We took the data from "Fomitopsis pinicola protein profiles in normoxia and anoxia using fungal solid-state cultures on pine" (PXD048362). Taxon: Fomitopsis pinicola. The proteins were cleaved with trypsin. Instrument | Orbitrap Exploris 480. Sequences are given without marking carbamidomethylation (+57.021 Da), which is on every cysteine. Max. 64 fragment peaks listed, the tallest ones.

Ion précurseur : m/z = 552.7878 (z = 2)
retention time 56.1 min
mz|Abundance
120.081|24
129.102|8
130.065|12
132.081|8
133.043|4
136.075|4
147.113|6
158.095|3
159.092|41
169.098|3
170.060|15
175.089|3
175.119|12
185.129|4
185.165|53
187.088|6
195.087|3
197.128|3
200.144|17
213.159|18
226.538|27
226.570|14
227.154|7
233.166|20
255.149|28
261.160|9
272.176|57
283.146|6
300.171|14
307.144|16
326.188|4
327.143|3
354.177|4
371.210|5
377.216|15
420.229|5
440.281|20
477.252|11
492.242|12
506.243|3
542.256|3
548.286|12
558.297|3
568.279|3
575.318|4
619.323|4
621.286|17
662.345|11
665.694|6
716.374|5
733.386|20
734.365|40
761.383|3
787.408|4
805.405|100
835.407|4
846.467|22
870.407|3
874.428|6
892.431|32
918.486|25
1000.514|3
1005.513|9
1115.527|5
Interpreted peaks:
ion	m/z
y1	175.119
y3	377.216
y4	492.242
y5	621.286
y6	734.365
y7	805.405
y8	918.486
b2	300.171
b3	371.210
y1-NH3	158.095
y7-H2O	787.408
a2	272.176
immonium W	159.092
Match: WLALEDTTR, 0.99
Modified residues: none
Formula: C49H77N13O16
Calculated mass: 1103.5611 Da
Error: -0.1 ppm
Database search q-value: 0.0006
Protein match: Importin-95 (FOMPIDRAFT_1025098, S8F6Q1)
Likely co-fragmented peptide: VLGTWAGLCK (2+, m/z 552.80): y1 147.113, b2 213.159, y2 307.144, y3 420.229, y4 477.252, y5 548.286, y8 892.431, y9 1005.513